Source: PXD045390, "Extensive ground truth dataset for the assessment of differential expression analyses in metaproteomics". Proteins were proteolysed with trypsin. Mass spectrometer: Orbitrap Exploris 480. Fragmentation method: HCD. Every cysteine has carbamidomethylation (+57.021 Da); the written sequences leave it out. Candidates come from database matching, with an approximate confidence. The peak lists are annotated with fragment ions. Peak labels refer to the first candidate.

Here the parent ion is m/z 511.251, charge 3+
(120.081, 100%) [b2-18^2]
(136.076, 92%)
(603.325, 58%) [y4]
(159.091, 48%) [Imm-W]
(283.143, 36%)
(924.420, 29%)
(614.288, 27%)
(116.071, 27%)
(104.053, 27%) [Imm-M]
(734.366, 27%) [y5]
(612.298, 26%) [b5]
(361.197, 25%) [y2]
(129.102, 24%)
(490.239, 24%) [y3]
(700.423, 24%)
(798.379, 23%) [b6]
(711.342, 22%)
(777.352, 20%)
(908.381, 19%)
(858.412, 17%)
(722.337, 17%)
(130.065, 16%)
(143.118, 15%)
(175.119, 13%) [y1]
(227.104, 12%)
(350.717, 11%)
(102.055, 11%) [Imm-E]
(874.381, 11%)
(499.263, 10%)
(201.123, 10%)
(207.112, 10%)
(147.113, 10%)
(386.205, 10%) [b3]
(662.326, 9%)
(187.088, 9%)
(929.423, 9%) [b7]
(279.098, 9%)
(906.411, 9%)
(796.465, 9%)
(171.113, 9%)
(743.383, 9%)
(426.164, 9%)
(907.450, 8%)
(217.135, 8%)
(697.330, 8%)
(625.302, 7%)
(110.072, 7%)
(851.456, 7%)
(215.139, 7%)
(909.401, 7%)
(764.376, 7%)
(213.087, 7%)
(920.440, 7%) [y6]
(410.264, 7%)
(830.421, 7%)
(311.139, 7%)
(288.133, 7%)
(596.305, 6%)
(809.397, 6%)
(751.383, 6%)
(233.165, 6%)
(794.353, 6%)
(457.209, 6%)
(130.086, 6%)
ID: KQEPEWMLEWR
Estimated probability: 99%
Theoretical neutral mass: 1530.7289 Da; Explained intensity: 38%; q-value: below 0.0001; Neutral mass: 1530.731 Da